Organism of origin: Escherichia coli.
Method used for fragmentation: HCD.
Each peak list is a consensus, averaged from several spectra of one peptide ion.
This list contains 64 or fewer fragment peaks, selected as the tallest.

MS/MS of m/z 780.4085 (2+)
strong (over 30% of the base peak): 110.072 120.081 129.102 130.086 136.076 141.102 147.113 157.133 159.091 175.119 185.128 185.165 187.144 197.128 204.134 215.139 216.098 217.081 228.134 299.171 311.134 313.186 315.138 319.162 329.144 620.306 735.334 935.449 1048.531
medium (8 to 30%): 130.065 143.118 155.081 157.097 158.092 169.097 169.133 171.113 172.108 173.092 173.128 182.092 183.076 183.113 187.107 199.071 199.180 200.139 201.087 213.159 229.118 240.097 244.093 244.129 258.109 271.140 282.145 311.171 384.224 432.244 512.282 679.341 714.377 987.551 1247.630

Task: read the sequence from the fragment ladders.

Neutral mass 1558.802 Da (precursor m/z 780.4085, 2+).

Series: y; read from: C-terminus; start: water plus a proton (19.018):
y1 147.113: +128.095 = K
y2 204.134: +57.021 = G
y3 319.162: +115.028 = D
y4 432.244: +113.082 = L/I
y6 620.306: +188.062 = perhaps G + M, or S + T (order unknown)
y7 735.334: +115.028 = D
y9 935.449: +200.115 = perhaps L/I + S, or T + V (order unknown)
y10 1048.531: +113.082 = L/I
y12 1247.630: +199.099 = perhaps A + Q (order unknown)
Delta (MH+ - last y): 312.18 = an unread stretch

The b ions, taken from the N-terminus, build up from a proton (1.007):
b2 185.128: +184.121 = perhaps A + L/I (order unknown)
b3 313.186: +128.058 = Q
b4 384.224: +71.038 = A
b5 512.282: +128.058 = Q

What the steps support is [184.121]QAQL[200.115]D[188.062]LDGK; they leave the rest open. Leu and Ile weigh the same, so both are written L.

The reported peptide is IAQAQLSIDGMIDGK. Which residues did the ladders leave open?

IA weighs 184.121, for the gap of 184.121.
SI weighs 200.116, for the gap of 200.115.
GM weighs 188.062, for the gap of 188.062.
Peptide mass: 1558.802 Da (calculated).

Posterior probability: 99%
Fragment ions: [(129.10, "y1-H2O"), (130.09, "y1-NH3"), (147.11, "y1"), (157.13, "a2"), (185.13, "b2"), (187.11, "y2-NH3"), (204.13, "y2"), (271.14, "internal AQA"), (313.19, "b3"), (319.16, "y3"), (384.22, "b4"), (432.24, "y4"), (512.28, "b5"), (620.31, "y6"), (679.34, "y13-H2O²⁺"), (735.33, "y7"), (935.45, "y9"), (1048.53, "y10"), (1247.63, "y12")]